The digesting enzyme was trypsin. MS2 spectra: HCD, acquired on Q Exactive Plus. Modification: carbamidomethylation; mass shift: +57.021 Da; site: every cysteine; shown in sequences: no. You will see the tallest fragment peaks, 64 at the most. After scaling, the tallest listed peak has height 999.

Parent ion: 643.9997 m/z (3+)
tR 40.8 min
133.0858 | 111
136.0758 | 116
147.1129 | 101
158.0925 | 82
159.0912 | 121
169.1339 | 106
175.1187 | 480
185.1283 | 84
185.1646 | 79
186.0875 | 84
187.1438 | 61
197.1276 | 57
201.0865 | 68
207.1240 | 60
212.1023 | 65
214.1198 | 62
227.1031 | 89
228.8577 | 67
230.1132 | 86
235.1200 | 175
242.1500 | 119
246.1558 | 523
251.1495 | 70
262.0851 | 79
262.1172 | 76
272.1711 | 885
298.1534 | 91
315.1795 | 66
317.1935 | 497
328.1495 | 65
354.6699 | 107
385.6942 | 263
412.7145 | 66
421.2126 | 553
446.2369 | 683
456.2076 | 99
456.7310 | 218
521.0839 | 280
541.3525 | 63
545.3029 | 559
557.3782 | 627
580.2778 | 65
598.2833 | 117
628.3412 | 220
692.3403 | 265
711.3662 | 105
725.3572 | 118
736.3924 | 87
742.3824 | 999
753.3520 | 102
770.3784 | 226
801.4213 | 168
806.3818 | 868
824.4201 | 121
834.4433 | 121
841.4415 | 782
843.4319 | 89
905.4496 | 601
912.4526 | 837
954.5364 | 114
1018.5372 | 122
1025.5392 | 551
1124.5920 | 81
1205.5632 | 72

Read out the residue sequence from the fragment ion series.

Precursor (3+) at m/z 643.9997: neutral mass 1928.977 Da.

y series, reading in from the C-terminus, initial value water plus a proton (19.018):
y1 175.1187: +156.1009 = R
y2 246.1558: +71.0371 = A
y3 317.1935: +71.0377 = A
y4 446.2369: +129.0434 = E
y5 545.3029: +99.0660 = V
y6 692.3403: +147.0374 = M(+15.99)
y7 806.3818: +114.0415 = N
y8 905.4496: +99.0678 = V
y9 1018.5372: +113.0876 = L/I
Remaining mass between the last y ion and MH+: 911.45 = an unread stretch

Take a proton (1.007) as the start and read the b series from the N-terminus:
b2 315.1795: +314.1722 = a gap that may be K + W (this step gives no order)
b ion 770.3784: +455.1989 = an unread stretch
b ion 912.4526: +142.0742 = possibly A + A
b ion 1025.5392: +113.0866 = L/I
b ion 1124.5920: +99.0528 = V

The steps fix [gap 314.1722][gap 455.1989][gap 142.0742]LVNM[+15.9949]VEAAR, where a mass stands for residues that they leave open. L is written for L/I.

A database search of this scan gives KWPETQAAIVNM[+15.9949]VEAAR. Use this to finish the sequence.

KW accounts for the 314.1722 gap (calc. 314.174).
PETQ accounts for the 455.1989 gap (calc. 455.202).
AA accounts for the 142.0742 gap (calc. 142.074).
Calculated mass 1928.978 Da; observed 1928.977 Da.

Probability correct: 99%
What each peak is:
ion	m/z
y1	175.12
y2	246.16
y3	317.19
y4	446.24
y5	545.30
y6	692.34
y7	806.38
y8	905.45
y9	1018.54
b2	315.18
b2^2+	158.09
b6	770.38
b6^2+	385.69
b7^2+	421.21
b8	912.45
b8^2+	456.73
b9	1025.54
b10	1124.59
y6-CH4SO	628.34
y9-CH4SO	954.54
b2-NH3	298.15
b6-NH3	753.35
a6	742.38
AI internal	185.13
EA internal	201.09
TQ-H2O internal	212.10
VN internal	214.12
PE internal	227.10
TQ internal	230.11
NM[+15.9949] internal	262.09
PET internal	328.15
PETQ internal	456.21
PETQAA internal	598.28
Imm-W	159.09